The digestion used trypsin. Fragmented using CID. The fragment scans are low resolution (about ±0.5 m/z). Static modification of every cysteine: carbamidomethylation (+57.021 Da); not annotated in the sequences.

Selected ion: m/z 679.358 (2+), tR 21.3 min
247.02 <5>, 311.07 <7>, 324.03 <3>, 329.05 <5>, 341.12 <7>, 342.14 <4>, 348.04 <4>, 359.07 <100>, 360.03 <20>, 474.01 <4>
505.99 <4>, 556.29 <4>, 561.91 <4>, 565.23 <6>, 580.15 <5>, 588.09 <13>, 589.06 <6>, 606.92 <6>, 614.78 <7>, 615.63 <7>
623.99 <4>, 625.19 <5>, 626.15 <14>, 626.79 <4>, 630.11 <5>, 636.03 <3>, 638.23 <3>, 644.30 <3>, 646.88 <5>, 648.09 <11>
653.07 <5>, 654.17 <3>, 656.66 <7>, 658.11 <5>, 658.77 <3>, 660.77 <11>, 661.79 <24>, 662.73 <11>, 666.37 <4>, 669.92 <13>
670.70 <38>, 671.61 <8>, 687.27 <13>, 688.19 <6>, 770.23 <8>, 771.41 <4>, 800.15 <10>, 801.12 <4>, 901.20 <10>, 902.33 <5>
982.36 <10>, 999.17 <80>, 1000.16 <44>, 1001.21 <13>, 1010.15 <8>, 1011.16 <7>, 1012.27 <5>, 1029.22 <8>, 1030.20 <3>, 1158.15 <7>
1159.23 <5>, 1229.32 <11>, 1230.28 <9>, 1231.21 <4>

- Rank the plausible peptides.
  KAEQTLVNDPSR
How sure: 99%

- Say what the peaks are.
  y3 at 359.07 | y4 at 474.01 | y5 at 588.09 | y6 at 687.27 | y7 at 800.15 | y8 at 901.20 | y9 at 1029.22 | y11 at 1229.32 | b3 at 329.05 | b7 at 770.23 | b9 at 999.17 | y3-H2O at 341.12 | b3-H2O at 311.07 | b6-H2O at 653.07 | b9-NH3 at 982.36 | y3 13C at 360.03 | y5 13C at 589.06 | y6 13C at 688.19 | b7 13C at 771.41 | y7 13C at 801.12 | y8 13C at 902.33 | b9 13C at 1000.16 | y9 13C at 1030.20 | y11 13C at 1230.28

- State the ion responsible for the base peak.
  mz=359.07; ion=y3; description=the last 3 residues (PSR), charge 1+